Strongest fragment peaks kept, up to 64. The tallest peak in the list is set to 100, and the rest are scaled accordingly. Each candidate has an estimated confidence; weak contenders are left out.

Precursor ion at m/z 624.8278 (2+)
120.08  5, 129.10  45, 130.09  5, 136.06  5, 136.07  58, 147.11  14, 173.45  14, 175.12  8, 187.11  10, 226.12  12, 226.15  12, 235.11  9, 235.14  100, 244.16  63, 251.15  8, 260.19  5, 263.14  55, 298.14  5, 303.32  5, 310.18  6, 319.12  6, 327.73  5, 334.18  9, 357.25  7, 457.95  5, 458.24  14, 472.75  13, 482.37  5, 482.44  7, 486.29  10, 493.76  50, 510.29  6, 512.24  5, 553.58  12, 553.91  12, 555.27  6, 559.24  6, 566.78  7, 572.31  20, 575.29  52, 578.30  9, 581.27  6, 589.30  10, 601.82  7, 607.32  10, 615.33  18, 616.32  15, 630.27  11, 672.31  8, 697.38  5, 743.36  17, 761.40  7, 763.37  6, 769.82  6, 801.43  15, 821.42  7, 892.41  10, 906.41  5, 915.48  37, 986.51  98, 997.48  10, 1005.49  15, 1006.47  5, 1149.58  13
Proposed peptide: VYANK(cm)EELPK - 75%
Observed mass: 1247.641 Da
Peak labels: 129.10: y1-18; 130.09: y1-17; 136.07: immonium Y; 147.11: y1; 226.15: y2-18; 235.11: int YA; 235.14: a2; 244.16: y2; 263.14: b2; 334.18: b3; 357.25: y3; 458.24: y7^2; 486.29: y4; 493.76: y8^2; 559.24: int NK(cm)EE; 566.78: y9-17^2; 575.29: y9^2; 615.33: y5; 616.32: p-17^2; 763.37: b6; 801.43: y6; 892.41: b7; 915.48: y7; 986.51: y8; 1005.49: b8; 1149.58: y9

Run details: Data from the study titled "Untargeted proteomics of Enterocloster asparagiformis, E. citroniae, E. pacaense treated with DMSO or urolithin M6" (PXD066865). Recorded for this sample: material: cell lysate; treatment: vehicle (DMSO); time: 4 h. Cleaved with trypsin. Source instrument: Orbitrap Fusion.